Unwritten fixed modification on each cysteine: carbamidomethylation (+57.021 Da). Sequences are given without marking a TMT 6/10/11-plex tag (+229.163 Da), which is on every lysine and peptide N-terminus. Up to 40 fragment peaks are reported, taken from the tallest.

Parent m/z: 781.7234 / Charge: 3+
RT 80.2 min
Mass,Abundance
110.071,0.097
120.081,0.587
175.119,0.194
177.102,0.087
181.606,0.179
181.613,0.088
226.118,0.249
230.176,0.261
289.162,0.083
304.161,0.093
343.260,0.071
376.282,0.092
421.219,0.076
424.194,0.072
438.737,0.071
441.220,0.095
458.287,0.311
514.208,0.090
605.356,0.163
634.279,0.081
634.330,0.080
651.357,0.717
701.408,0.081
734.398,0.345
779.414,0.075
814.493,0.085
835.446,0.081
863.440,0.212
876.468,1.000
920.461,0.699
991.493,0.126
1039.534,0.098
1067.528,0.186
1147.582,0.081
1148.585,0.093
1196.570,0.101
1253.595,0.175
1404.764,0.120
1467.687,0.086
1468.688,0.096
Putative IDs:
- LDFEEGFEGVDPQPLHER, confident
Elemental formula: C102[13C]4H156N25[15N]O34
Precursor mass error: +4.3 ppm
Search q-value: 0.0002
Protein: Bifunctional protein HldE (hldE, Q7AAQ7)
Location: 119-136
Taxon: Escherichia coli
Measured neutral mass: 2342.148 Da
Peak labels: H immonium (110.07); F immonium (120.08); y1 (175.12); int PQ (226.12); y2 (304.16); b1 (343.26); y3-NH3 (424.19); y7 2+ (438.74); y3 (441.22); b2 (458.29); b3 (605.36); y5-NH3 (634.33); y5 (651.36); b4 (734.40); y6 (779.41); a5 (835.45); b5 (863.44); y7 (876.47); b6 (920.46); y8 (991.49); a7 (1039.53); b7 (1067.53); y10 (1147.58); y10 iso1 (1148.59); b8 (1196.57); b9 (1253.60); b11 (1467.69); b11 iso1 (1468.69)

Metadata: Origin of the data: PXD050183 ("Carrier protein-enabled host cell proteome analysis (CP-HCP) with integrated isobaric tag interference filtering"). The sample comes from Escherichia coli. Recorded for this sample: strain: DH5-alpha; material: cell lysate digest; medium: LB broth. Digestion was done with trypsin. Fragmentation: HCD; instrument: Orbitrap Fusion.